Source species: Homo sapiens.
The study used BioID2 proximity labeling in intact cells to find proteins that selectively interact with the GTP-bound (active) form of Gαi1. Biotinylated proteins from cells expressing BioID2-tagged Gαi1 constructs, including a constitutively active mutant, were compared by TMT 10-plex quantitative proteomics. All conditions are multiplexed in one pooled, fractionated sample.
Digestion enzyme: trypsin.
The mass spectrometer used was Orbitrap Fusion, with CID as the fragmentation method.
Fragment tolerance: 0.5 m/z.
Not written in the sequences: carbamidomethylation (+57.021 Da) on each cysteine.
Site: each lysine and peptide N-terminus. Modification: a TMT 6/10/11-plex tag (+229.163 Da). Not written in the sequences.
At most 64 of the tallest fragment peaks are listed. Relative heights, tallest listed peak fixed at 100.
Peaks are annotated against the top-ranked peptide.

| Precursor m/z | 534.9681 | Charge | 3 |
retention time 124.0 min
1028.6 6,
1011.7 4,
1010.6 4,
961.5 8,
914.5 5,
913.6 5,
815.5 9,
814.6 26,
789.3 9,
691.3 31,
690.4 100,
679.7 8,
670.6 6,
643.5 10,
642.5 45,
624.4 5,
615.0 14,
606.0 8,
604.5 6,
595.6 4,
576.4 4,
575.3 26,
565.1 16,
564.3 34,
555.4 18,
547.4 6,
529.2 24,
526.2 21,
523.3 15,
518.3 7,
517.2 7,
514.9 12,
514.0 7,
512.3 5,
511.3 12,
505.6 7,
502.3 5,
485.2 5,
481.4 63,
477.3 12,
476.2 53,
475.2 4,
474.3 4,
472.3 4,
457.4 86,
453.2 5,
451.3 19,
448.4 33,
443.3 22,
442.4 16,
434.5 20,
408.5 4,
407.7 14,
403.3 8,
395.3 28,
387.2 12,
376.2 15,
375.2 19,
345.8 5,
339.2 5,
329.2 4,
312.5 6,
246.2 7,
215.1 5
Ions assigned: y2 at 246.2; y3 at 375.2; y4 at 476.2; y5 at 575.3; y6 at 690.4; y6^2+ at 345.8; y7 at 789.3; y7^2+ at 395.3; y9 at 961.5; y9^2+ at 481.4; b1 at 329.2; b2 at 442.4; b4 at 642.5; b6 at 814.6; b6^2+ at 407.7; b7 at 913.6; b7^2+ at 457.4; b8 at 1028.6; b8^2+ at 514.9; b9^2+ at 564.3; b10^2+ at 615.0; y9-H2O^2+ at 472.3; b3-H2O at 511.3; b4-H2O at 624.4; b7-H2O^2+ at 448.4; b8-H2O at 1010.6; b9-H2O^2+ at 555.4; b10-H2O^2+ at 606.0; y4 isotope at 477.3; b3-H2O isotope at 512.3; y5 isotope at 576.4; b4 isotope at 643.5; y6 isotope at 691.3; b6 isotope at 815.5
Interpretation: VLSIN[Deamidated]GVDVTEAR
Match confidence: highly likely, 90%
Mods: deamidation on N5 | Mass error: -0.2 ppm | Share of listed intensity explained: 72% | Cleavages seen: 9 of 12 | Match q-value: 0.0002 | Protein match: Protein scribble homolog (SCRIB, Q14160) | Taxon: Homo sapiens | Stretches of unproven order: S3-I4, N5-G6, A12-R13